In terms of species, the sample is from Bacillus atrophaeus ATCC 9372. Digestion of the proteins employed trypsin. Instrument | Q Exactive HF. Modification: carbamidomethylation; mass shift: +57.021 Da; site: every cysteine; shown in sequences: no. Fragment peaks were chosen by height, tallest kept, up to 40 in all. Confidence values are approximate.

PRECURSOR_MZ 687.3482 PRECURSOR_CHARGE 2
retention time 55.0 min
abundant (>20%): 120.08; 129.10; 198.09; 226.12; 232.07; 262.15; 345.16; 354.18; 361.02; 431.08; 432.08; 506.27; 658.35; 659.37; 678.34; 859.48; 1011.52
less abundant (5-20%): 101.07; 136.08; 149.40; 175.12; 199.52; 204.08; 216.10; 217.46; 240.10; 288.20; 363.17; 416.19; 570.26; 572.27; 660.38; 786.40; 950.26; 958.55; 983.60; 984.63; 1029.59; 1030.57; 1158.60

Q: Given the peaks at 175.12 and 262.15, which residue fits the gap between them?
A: The two peaks differ by 87.03; this matches serine (S), residue mass 87.03.

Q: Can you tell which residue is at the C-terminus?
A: Arginine, written R.

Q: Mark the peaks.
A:
175.12 y1 +R
262.15 y2 +S
658.35 y6
786.40 y7 +Q
1011.52 y9 +PQ
506.27 y9++
1158.60 y10 +F
216.10 b2 +QS
363.17 b3 +F
198.09 b2-H2O
345.16 b3-H2O
570.26 b5-H2O
101.07 a1
678.34 p-H2O++
226.12 int(PQ)
354.18 int(PQQ)
120.08 immonium F

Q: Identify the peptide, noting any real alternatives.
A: QSFPQQPGIESR - 0.90
Likely interfering peptide: CALAVSIPGKETK/2 at m/z 687.38, with b2 232.07, b4 416.19, y8 859.48, y9 958.55, y10 1029.59